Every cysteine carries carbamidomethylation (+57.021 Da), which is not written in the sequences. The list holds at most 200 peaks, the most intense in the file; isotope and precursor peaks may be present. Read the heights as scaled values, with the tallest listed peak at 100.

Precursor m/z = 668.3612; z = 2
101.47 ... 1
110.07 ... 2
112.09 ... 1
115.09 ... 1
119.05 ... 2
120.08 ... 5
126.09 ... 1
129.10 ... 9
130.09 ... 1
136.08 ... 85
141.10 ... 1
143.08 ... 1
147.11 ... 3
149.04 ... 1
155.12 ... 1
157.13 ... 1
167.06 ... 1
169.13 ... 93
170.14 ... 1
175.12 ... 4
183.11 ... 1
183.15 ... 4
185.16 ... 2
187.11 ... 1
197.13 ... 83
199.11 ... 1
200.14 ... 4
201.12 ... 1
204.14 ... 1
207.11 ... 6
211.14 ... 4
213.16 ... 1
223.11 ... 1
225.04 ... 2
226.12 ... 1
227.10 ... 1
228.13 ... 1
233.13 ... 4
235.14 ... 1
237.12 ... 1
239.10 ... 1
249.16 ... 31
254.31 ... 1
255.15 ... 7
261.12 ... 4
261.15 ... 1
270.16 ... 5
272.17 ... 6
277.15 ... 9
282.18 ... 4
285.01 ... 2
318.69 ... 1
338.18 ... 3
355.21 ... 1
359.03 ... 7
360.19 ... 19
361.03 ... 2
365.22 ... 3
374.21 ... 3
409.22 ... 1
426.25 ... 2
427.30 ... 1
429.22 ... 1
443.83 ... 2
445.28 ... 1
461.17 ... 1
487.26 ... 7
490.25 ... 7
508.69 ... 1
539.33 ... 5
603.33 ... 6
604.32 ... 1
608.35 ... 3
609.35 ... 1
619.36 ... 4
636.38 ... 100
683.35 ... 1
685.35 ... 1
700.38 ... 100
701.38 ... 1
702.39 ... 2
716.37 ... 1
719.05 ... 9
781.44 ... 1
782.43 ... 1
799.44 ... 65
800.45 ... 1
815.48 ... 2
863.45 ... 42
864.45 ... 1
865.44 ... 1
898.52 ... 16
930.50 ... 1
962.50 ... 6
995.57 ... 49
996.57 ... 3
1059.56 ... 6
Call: LYPVYPLAM[Oxidation]PR
Match confidence: secure
Modifications: oxidation on M9
Error: +1.6 ppm
Cleavages seen: 8 of 10
From protein: Flagellar filament outer layer protein (flaA, A0A0B7GZY3)
Residues: 243-253
Measured neutral mass: 1334.708 Da
Fragment assignments:
mz,ion
175.12,y1
272.17,y2
490.25,y4
603.33,y5
700.38,y6
863.45,y7
962.50,y8
1059.56,y9
277.15,b2
374.21,b3
255.15,y2-NH3
355.21,y3-CH4SO
426.25,y4-CH4SO
539.33,y5-CH4SO
636.38,y6-CH4SO
683.35,y6-NH3
799.44,y7-CH4SO
898.52,y8-CH4SO
995.57,y9-CH4SO
249.16,a2
282.18,internal-PLA
360.19,internal-YPV
429.22,internal-PLAM[Oxidation]
112.09,R-NH3 immonium
136.08,Y immonium
701.38,y6 13C
800.45,y7-CH4SO 13C
864.45,y7 13C
996.57,y9-CH4SO 13C

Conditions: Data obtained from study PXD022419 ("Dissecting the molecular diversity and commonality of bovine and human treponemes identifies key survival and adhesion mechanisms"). Cleaved with trypsin. Instrument | Q Exactive.